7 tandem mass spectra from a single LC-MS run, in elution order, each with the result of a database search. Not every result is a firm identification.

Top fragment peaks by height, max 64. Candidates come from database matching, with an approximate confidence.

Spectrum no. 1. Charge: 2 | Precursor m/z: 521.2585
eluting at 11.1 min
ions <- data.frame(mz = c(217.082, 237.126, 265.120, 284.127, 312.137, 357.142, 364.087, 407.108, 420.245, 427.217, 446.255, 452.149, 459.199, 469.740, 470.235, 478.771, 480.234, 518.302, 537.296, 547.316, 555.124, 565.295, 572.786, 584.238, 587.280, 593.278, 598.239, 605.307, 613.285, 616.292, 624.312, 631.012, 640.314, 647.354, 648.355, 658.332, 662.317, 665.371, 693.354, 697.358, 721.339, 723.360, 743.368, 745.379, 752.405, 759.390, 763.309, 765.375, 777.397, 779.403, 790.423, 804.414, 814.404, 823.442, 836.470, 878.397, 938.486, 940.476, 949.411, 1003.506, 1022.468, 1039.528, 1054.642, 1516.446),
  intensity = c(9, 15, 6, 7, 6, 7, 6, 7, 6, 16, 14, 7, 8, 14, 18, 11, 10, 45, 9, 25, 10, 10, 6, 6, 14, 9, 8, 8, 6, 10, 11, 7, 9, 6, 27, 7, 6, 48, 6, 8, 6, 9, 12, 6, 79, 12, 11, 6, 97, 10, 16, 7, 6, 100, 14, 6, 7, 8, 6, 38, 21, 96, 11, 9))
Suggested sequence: TYETTLE[Carbamidomethyl]K, low, 60% or TYETTLEK[Carbamidomethyl], very low, 10% or none of these, very low, 30%
Positional isomers that this scan does not fully resolve.
Neutral mass: 1040.502 Da
Labelled peaks (best match): {"446.255": "y3", "547.316": "y4", "648.355": "y5", "777.397": "y6", "940.476": "y7", "265.120": "b2", "759.390": "y6-H2O", "237.126": "a2"}

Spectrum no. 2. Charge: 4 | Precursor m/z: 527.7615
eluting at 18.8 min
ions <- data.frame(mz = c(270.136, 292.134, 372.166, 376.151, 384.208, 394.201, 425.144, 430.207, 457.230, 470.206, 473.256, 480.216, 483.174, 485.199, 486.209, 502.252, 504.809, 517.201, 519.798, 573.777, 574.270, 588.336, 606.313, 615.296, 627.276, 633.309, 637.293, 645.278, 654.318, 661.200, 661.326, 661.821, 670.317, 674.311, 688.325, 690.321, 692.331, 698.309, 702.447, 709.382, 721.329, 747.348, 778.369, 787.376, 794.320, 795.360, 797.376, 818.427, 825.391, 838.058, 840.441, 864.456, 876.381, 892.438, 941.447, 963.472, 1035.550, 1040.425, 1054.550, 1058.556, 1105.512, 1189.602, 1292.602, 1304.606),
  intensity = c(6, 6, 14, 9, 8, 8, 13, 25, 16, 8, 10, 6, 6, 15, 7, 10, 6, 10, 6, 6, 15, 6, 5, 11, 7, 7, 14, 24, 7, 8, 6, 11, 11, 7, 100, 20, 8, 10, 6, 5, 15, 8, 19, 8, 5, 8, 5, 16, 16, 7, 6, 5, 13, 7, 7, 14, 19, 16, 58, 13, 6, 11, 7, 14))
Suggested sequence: KWDPYKQGFGNVAT[Dehydrated]NTDGK, very low, 15% or KWDPYKQGFGNVATNT[Dehydrated]DGK, very low, 15% or KWDPYKQGFGNVATNTD[Dehydrated]GK, very low, 10% or none of these, low, 60%
Positional isomers that this scan does not fully resolve.
Neutral mass: 2107.017 Da
Labelled peaks (best match): {"688.325": "y7", "394.201": "y8^2", "1105.512": "y11", "430.207": "b3", "690.321": "b5", "818.427": "b6", "502.252": "b8^2", "661.326": "b11^2", "670.317": "y7-H2O", "941.447": "y10-NH3", "637.293": "y13-NH3^2", "1304.606": "b11-NH3", "376.151": "int. DPY"}

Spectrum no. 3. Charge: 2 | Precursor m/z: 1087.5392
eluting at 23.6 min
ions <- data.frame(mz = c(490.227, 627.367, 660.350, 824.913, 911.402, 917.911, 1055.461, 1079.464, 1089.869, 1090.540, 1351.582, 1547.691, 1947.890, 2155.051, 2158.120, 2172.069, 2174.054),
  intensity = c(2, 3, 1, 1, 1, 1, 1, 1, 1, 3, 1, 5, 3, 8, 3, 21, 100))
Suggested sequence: ILLQ[Deamidated]GTPVAQM[Oxidation]TEDAVDAER, fairly high, 85% or none of these, very low, 15%
Elemental formula: C91H152N24O35S; Matched intensity: 73%; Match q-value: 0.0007; Neutral mass: 2173.064 Da
Labelled peaks: {"490.227": "y4", "1351.582": "y12", "1547.691": "y14", "917.911": "y17^2", "1947.890": "y18", "627.367": "b6", "2174.054": "p"}

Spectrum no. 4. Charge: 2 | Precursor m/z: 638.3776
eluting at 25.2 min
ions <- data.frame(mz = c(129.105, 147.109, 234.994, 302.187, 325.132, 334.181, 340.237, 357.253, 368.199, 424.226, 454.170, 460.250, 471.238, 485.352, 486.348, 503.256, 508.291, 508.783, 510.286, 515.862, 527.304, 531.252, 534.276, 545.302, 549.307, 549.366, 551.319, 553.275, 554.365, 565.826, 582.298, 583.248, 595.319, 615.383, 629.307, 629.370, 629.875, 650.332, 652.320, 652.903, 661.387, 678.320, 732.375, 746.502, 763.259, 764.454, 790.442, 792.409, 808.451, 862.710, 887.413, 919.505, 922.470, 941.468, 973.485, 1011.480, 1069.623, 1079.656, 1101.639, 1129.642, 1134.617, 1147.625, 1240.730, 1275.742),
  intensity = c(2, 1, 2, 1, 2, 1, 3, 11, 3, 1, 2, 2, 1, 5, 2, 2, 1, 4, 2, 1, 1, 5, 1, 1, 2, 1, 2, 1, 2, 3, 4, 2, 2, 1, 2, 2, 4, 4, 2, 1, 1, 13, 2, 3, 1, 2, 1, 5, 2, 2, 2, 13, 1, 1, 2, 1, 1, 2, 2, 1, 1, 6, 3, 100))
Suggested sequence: QS[Dehydrated]GLYFIKPLK, medium, 80% or none of these, very low, 20%
Neutral mass: 1274.741 Da
Labelled peaks: {"357.253": "y3", "485.352": "y4", "368.199": "b4", "531.252": "b5", "678.320": "b6", "919.505": "b8", "460.250": "b8^2", "508.783": "b9^2", "1129.642": "b10", "565.826": "y10-NH3^2", "650.332": "a6", "629.370": "p-H2O^2", "629.875": "p-NH3^2", "1275.742": "p", "424.226": "int. LYF"}

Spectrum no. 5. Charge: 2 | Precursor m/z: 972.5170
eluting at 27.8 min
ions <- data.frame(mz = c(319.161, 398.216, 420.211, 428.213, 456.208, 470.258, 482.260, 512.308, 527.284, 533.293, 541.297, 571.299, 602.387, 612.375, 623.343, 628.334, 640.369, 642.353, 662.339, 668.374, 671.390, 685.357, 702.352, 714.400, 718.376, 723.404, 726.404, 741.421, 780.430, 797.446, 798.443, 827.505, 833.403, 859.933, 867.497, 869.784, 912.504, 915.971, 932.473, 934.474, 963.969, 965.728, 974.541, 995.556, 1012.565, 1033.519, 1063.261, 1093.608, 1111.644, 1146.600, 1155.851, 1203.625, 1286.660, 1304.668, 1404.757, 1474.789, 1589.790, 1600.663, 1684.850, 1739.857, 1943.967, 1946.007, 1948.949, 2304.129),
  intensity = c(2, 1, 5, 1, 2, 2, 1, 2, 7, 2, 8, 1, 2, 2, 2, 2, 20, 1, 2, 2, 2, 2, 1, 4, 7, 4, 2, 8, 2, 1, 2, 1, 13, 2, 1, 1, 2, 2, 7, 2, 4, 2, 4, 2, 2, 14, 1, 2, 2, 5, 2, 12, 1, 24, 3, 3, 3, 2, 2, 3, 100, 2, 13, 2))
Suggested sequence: LIQDAVTGLTVN[Deamidated]GQITGDK, high, 98%
Elemental formula: C83H142N22O31; Matched intensity: 45%; Neutral mass: 1943.019 Da
Labelled peaks: {"319.161": "y3", "420.211": "y4", "533.293": "y5", "718.376": "y7", "833.403": "y8", "932.473": "y9", "1033.519": "y10", "1146.600": "y11", "1203.625": "y12", "1304.668": "y13", "1474.789": "y15", "1589.790": "y16", "915.971": "y18^2", "470.258": "b4", "541.297": "b5", "640.369": "b6", "741.421": "b7", "798.443": "b8", "1012.565": "b10", "1111.644": "b11", "1286.660": "y13-H2O", "623.343": "b6-NH3", "723.404": "b7-H2O", "780.430": "b8-H2O", "995.556": "b10-NH3", "1093.608": "b11-H2O", "612.375": "a6", "428.213": "int. IQDA"}

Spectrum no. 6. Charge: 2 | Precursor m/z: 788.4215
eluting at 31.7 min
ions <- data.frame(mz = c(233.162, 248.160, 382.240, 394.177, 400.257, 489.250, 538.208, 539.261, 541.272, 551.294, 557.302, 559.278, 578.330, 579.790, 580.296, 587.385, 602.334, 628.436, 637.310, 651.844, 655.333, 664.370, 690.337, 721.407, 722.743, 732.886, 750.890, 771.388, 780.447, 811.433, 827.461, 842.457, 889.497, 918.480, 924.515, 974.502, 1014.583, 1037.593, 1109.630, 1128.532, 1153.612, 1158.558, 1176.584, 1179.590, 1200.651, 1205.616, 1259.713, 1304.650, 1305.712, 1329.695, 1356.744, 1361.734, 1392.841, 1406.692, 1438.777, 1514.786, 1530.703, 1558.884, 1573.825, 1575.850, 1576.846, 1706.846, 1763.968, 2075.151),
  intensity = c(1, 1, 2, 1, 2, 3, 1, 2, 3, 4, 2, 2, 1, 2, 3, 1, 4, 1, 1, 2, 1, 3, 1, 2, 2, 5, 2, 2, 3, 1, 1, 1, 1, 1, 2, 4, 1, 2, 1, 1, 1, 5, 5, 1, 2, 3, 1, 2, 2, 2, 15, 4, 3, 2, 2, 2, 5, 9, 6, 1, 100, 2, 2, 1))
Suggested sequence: ITGKW[Oxidation]FYIASAFR, low, 40% or none of these, low, 60%
Neutral mass: 1574.828 Da
Labelled peaks: {"551.294": "y5", "664.370": "y6", "974.502": "y8", "1176.584": "y9", "400.257": "b4", "602.334": "b5", "1158.558": "y9-H2O", "579.790": "y9-H2O^2", "382.240": "b4-H2O"}

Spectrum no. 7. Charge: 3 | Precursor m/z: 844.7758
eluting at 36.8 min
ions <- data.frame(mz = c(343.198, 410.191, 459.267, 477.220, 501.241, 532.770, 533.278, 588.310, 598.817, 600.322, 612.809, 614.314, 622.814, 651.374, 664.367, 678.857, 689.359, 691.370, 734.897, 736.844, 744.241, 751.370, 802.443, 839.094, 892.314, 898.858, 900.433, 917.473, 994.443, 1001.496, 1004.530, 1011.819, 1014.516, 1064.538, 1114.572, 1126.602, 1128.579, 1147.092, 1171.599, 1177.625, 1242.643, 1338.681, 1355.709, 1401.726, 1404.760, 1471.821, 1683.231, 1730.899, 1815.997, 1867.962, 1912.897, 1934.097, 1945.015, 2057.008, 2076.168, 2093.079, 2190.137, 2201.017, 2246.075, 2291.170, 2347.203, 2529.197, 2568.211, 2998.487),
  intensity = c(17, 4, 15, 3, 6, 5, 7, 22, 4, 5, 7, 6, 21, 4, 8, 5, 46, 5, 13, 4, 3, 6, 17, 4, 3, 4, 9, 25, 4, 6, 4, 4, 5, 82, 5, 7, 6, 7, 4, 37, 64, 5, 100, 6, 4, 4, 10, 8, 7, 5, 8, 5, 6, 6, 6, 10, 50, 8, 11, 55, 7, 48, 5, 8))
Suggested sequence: [Carbamidomethyl]-AITPPHPASQANIIFDITEGNLR, medium, 65% or none of these, very low, 35%
Neutral mass: 2531.306 Da
Labelled peaks: {"459.267": "y4", "588.310": "y5", "689.359": "y6", "802.443": "y7", "917.473": "y8", "1064.538": "y9", "532.770": "y9^2", "1177.625": "y10", "1404.760": "y12", "2093.079": "y19", "2190.137": "y20", "2291.170": "y21", "343.198": "b3", "1128.579": "b11", "1355.709": "b13", "734.897": "b14^2", "1730.899": "b16", "1945.015": "b18", "900.433": "y8-NH3", "612.809": "b12-H2O^2", "1338.681": "b13-NH3", "839.094": "p-NH3^3"}

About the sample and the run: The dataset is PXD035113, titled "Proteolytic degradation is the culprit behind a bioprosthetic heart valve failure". The biological source of the sample is Homo sapiens. Proteins were digested with trypsin. The data come from maXis.